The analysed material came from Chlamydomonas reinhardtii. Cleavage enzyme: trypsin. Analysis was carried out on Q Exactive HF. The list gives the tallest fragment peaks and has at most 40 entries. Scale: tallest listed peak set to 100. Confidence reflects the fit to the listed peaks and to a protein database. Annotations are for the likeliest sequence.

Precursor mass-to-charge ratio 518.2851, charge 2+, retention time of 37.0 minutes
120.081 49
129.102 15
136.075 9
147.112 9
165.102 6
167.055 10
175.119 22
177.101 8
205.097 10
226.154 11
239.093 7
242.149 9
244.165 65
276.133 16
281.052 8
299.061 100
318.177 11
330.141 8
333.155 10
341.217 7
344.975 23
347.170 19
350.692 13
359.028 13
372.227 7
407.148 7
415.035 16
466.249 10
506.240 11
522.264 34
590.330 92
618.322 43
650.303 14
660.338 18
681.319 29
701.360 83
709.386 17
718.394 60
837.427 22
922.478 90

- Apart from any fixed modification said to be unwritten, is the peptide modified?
  None.

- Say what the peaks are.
  590.33  y5
922.48  y8
701.36  y6-NH3
244.17  y2
718.39  y6
120.08  Imm-F
347.17  internal-FQA
276.13  internal-FQ
129.10  y1-H2O
226.15  y2-H2O
318.18  b3
205.10  internal-GF
333.16  internal-GFQ
147.11  y1
177.10  internal-GF-CO
372.23  y3

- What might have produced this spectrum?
  LGFQAFQPK, 0.99

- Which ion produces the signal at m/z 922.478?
  The ion observed at m/z 922.478 is y8. It represents the last 8 residues (GFQAFQPK), charge 1+.

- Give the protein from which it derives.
  DNA-directed RNA polymerase subunit beta' C-terminal section (rpoC1B, Q8HUH0), residues 180 to 188 (not unique: other genes encoding it, 1).

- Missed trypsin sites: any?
  The peptide contains none.